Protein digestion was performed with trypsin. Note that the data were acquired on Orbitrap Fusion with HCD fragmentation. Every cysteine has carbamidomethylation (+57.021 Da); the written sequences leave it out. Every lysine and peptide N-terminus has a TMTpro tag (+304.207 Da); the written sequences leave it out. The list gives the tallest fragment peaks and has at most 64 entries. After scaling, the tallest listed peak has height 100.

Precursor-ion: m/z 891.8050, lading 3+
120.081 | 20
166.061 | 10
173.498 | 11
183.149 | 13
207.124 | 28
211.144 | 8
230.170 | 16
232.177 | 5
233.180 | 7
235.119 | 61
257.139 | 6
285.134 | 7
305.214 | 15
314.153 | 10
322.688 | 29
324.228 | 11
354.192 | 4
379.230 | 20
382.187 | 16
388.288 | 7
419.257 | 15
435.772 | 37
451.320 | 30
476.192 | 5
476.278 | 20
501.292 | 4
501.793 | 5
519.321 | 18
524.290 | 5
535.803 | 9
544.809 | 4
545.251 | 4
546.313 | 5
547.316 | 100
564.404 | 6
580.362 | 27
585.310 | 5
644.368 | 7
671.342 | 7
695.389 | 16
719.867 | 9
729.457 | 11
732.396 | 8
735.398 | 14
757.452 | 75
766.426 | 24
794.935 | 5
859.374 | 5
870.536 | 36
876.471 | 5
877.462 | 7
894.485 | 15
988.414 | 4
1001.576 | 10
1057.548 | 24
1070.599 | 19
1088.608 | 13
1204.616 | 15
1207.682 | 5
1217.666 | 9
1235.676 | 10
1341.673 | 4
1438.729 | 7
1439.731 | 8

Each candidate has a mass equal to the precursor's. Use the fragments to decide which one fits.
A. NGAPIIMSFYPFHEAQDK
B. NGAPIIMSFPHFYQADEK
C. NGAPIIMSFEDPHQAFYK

NGAPIIMSFPHFYQADEK (B).

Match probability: 0.99
Assigned peaks:
y1 +K 451.320
y2 +E 580.362
y3 +D 695.389
y4 +A 766.426
y5 +Q 894.485
y6 +Y 1057.548
y7 +F 1204.616
y8 +H 1341.673
y8(2+) 671.342
y9 +P 1438.729
y9(2+) 719.867
b1 +N 419.257
b2 +G 476.278
b3 +A 547.316
b4 +P 644.368
b5 +I 757.452
b6 +I 870.536
b7 +M 1001.576
b8 +S 1088.608
b9 +F 1235.676
b11(2+) +PH 735.398
y5-18 876.471
y5-17 877.462
b8-18 1070.599
b9-18 1217.666
a3 519.321
a5 729.457
a9 1207.682
internal PI-28 183.149
internal PH-28 207.124
internal PI 211.144
internal PH 235.119
internal HF-28 257.139
internal HF 285.134
internal PII 324.228
internal FPH 382.187
internal PHFY 545.251
imm(F) 120.081
whole tag 305.214
y9 iso1 1439.731